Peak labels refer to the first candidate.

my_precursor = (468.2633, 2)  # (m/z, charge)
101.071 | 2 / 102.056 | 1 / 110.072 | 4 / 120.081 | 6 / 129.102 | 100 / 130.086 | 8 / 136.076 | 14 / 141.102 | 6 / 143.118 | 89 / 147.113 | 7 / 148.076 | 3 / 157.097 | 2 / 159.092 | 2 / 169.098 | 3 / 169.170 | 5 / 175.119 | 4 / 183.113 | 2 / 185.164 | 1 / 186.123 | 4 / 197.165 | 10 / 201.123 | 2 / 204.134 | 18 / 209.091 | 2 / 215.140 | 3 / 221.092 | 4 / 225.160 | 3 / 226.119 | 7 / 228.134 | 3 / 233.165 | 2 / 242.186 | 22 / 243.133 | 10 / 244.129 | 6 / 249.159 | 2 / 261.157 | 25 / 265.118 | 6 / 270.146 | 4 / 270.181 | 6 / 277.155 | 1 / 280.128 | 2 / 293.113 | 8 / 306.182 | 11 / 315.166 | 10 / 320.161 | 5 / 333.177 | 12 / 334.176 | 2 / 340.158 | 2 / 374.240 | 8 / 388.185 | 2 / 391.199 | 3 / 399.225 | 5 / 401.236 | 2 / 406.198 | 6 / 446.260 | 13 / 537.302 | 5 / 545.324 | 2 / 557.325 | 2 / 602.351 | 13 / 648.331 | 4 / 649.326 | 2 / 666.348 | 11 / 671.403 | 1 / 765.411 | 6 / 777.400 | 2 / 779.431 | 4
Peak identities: 102.056 imm E, 129.102 a_1, 130.086 y_1-NH3, 136.076 imm Y, 147.113 y_1, 157.097 b_1, 215.140 internal IE-CO, 228.134 internal LN, 242.186 a_2, 243.133 internal IE, 244.129 y_2-NH3, 249.159 internal YL-CO, 261.157 y_2, 265.118 internal EY-CO, 270.181 b_2, 277.155 internal YL, 293.113 internal EY, 374.240 y_3, 388.185 internal IEY-H2O, 391.199 internal YLN, 399.225 b_3, 406.198 internal IEY, 537.302 y_4, 648.331 y_5-H2O, 649.326 y_5-NH3, 666.348 y_5, 779.431 y_6
Proposed peptides:
* [+57.0215]-VIEYLNK, 90%
Theoretical neutral mass: 934.5124 Da; Precursor error: -0.4 ppm; Explained intensity: 51%; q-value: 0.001; Observed mass: 934.512 Da

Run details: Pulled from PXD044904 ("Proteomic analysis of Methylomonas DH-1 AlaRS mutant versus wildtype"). This sample is of Methylomonas sp. origin. Experimental condition: strain: DH-1; material: cells; medium: nitrate mineral salts medium with 20% methane. Cleavage enzyme: trypsin. The fragmentation method was HCD, and the measurements were made on Q Exactive Plus.